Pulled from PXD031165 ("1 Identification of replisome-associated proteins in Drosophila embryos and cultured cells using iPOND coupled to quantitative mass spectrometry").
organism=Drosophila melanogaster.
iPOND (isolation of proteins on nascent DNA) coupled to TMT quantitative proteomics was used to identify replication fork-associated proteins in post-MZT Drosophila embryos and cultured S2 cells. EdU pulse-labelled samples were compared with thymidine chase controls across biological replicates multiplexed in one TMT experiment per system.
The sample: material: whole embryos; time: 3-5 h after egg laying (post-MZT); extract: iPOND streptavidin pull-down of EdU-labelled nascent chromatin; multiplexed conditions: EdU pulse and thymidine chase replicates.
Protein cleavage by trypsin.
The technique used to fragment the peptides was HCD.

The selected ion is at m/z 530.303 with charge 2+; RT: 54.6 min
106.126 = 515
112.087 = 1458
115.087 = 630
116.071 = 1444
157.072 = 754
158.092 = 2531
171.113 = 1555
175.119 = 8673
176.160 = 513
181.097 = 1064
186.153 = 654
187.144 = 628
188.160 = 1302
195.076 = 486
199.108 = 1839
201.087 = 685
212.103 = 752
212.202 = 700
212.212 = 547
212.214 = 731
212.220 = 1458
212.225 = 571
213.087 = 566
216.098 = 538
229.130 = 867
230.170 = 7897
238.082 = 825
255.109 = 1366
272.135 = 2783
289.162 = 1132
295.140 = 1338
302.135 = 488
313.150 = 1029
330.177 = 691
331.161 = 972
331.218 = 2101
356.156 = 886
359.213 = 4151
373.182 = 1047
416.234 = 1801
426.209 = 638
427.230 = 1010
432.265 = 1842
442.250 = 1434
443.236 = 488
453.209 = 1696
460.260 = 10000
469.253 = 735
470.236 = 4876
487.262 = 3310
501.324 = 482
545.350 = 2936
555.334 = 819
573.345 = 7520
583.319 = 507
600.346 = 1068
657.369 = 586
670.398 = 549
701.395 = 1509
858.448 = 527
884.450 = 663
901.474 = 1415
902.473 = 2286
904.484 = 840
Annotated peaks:
175.119 y1 +R
289.162 y2 +N
487.262 y4 +PT
600.346 y5 +L
701.395 y6 +T
359.213 b1 +[TMT6plex]-E
460.260 b2 +T
573.345 b3 +L
670.398 b4 +P
158.092 y1-NH3
272.135 y2-NH3
373.182 y3-NH3
469.253 y4-H2O
470.236 y4-NH3
583.319 y5-NH3
442.250 b2-H2O
555.334 b3-H2O
331.218 a1
432.265 a2
545.350 a3
171.113 internal PT-CO
181.097 internal PT-H2O
199.108 internal PT
216.098 internal TN
295.140 internal PTN-H2O
313.150 internal PTN
112.087 imm(R-NH3)
230.170 tag ion
Sequences that fit:
1. [TMT6plex]-ETLPTNR [near certain, 99%]
Chemical formula: C42[13C]4H79N12[15N]O15; Calculated mass: 1058.5923 Da; Matched intensity: 71%; Backbone bonds with an ion: 6 of 6; Source protein: Staphylococcal nuclease domain-containing protein 1 (Tudor-SN, Q9W0S7); Position in protein: 790-796